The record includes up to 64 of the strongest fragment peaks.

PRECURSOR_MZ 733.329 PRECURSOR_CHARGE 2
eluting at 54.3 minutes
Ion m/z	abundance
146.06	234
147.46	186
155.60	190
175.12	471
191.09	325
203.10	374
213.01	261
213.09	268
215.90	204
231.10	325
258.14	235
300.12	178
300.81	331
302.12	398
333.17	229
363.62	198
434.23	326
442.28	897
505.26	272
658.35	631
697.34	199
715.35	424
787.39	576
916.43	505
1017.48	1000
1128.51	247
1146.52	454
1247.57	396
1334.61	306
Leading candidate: MSTETEETDGPLR
Match confidence: 99%
Could also be: nothing close
Calculated mass: 1464.6402 Da
Share of listed intensity explained: 67%
Cleavages seen: 9 of 12
Source protein: Ubiquitin carboxyl-terminal hydrolase 15 (Usp15, Q9R085)
Organism: Rattus norvegicus
Stretches of unproven order: T8-D9, G10-L12
Ion assignments:
* 175.12 = y1
* 442.28 = y4
* 658.35 = y6
* 787.39 = y7
* 916.43 = y8
* 1017.48 = y9
* 1146.52 = y10
* 1247.57 = y11
* 1334.61 = y12
* 1128.51 = y10-H2O
* 302.12 = b3-H2O
* 191.09 = a2
* 203.10 = internal TE-CO
* 213.09 = internal TE-H2O
* 231.10 = internal TE

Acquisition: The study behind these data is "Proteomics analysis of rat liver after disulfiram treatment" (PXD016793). The sample derives from Rattus norvegicus. The sample: strain: Sprague-Dawley; material: liver; treatment: none (standard diet alone); dose: 0 mg/kg body weight; medium: standard diet; time: 12 weeks. Protein digestion was performed with trypsin. Precursors were fragmented using HCD; instrument: Q Exactive.